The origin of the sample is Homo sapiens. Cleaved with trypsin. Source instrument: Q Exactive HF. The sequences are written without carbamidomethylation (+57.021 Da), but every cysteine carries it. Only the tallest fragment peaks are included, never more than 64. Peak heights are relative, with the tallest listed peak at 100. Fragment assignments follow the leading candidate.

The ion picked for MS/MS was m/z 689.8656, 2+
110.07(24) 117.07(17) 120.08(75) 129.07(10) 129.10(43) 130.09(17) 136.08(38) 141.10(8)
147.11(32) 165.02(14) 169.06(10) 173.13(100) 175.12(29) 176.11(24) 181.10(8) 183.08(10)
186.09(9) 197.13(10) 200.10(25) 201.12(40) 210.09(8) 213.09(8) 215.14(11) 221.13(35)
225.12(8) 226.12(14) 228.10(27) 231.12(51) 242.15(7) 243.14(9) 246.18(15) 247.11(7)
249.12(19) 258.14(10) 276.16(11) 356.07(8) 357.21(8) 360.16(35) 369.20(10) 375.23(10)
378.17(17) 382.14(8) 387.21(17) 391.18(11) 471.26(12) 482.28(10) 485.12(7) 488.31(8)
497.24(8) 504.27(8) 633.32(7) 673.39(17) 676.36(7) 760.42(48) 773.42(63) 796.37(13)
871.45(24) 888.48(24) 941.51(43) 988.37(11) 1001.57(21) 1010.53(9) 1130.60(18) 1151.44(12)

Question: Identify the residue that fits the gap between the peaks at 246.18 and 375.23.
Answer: The spacing of 129.05 matches glutamate (E), whose residue mass is 129.04.

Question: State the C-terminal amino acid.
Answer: K, lysine.

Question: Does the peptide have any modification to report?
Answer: Negative.

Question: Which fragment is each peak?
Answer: 147.11 y1 | 246.18 y2 | 375.23 y3 | 488.31 y4 | 673.39 y6 | 760.42 y7 | 888.48 y8 | 1001.57 y9 | 1130.60 y10 | 249.12 b2 | 378.17 b3 | 129.10 y1-H2O | 130.09 y1-NH3 | 357.21 y3-H2O | 871.45 y8-NH3 | 231.12 b2-H2O | 360.16 b3-H2O | 221.13 a2 | 120.08 Imm-F

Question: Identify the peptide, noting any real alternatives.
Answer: FTELQSGQLEVK
Est. probability: 99%

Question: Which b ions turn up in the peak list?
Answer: b2 and b3.

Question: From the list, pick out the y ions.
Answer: y1, y2, y3, y4, y6, y7, y8, y9 and y10.

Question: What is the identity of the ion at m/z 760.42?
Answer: Ion y7 is the peak at m/z 760.42: the last 7 residues (SGQLEVK), charge 1+.

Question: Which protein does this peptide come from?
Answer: Anosmin-1 (ANOS1, P23352), residues 192 to 203.